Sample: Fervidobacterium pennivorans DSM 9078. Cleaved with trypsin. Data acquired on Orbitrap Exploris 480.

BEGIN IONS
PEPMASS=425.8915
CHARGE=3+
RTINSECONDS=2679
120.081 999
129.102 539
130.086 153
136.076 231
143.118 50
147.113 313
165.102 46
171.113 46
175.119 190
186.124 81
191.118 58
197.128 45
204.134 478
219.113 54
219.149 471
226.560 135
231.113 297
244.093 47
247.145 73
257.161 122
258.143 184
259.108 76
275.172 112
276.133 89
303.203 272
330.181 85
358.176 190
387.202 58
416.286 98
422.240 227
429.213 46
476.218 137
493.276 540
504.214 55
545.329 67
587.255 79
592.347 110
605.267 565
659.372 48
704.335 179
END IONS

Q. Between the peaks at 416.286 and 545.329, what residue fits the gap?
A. They sit 129.043 apart, and that matches glutamate (E) (residue mass 129.043).

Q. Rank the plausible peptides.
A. MKDELNELVGK [secure]

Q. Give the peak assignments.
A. {"129.102": "y1-H2O", "130.086": "y1-NH3", "147.113": "y1", "186.124": "y2-H2O", "204.134": "y2", "303.203": "y3", "416.286": "y4", "476.218": "a4", "504.214": "b4", "545.329": "y5", "659.372": "y6"}